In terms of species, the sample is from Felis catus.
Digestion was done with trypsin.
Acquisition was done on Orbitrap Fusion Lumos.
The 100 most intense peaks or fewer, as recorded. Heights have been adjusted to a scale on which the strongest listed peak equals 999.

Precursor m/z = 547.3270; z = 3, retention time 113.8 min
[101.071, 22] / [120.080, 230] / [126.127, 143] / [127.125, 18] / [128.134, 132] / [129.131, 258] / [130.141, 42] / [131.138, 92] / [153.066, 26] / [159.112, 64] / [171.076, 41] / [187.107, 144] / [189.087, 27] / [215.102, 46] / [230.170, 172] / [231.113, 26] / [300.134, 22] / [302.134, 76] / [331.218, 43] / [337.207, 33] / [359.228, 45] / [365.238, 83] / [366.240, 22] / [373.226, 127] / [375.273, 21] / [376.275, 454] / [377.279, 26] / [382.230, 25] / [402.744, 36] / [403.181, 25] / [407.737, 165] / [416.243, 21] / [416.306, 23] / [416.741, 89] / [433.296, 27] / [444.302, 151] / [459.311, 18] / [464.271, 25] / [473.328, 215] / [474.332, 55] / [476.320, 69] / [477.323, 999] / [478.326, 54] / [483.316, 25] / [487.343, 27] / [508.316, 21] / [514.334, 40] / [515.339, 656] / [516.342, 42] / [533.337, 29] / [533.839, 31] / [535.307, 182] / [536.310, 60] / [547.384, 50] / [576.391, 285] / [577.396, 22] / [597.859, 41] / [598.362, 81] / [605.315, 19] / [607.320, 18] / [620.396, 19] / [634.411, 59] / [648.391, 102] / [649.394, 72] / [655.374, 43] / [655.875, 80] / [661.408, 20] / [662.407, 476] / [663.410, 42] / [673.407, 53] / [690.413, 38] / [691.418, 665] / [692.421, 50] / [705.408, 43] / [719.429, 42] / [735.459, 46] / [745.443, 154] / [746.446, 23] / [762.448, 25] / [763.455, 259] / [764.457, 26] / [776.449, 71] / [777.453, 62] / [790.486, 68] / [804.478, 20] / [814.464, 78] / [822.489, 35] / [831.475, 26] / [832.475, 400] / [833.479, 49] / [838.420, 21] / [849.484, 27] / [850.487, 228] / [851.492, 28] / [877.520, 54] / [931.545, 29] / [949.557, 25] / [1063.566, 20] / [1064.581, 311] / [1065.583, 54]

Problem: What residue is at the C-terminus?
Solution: It is lysine (K).

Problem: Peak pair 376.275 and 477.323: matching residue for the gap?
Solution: It works out to 101.048, which fits threonine (T) (residue mass 101.048).

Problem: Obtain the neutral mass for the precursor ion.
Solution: Applying (m/z − 1.00728) × 3 yields 1638.959 Da.

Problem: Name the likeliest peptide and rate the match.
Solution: [TMT6plex]-TLAFTSVDVTK[TMT6plex] [99%]

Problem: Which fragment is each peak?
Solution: [(376.275, "y1"), (477.323, "y2"), (576.391, "y3"), (691.418, "y4"), (790.486, "y5"), (877.520, "y6"), (331.218, "b1"), (444.302, "b2"), (515.339, "b3"), (662.407, "b4"), (763.455, "b5"), (850.487, "b6"), (949.557, "b7"), (1064.581, "b8"), (459.311, "y2-H2O"), (673.407, "y4-H2O"), (337.207, "y4-H2O^2+"), (745.443, "b5-H2O"), (832.475, "b6-H2O"), (931.545, "b7-H2O"), (416.306, "a2"), (487.343, "a3"), (634.411, "a4"), (735.459, "a5"), (822.489, "a6"), (159.112, "int. SV-CO"), (171.076, "int. TS-H2O"), (187.107, "int. SV"), (189.087, "int. TS"), (215.102, "int. VD"), (302.134, "int. SVD"), (403.181, "int. TSVD"), (120.080, "immonium F"), (230.170, "whole tag"), (126.127, "tag reporter"), (127.125, "tag reporter"), (128.134, "tag reporter"), (129.131, "tag reporter"), (130.141, "tag reporter"), (131.138, "tag reporter"), (377.279, "y1 isotope"), (478.326, "y2 isotope"), (516.342, "b3 isotope"), (577.396, "y3 isotope"), (663.410, "b4 isotope"), (692.421, "y4 isotope"), (746.446, "b5-H2O isotope"), (764.457, "b5 isotope"), (833.479, "b6-H2O isotope"), (851.492, "b6 isotope"), (1065.583, "b8 isotope")]

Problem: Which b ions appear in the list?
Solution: b1, b2, b3, b4, b5, b6, b7 and b8.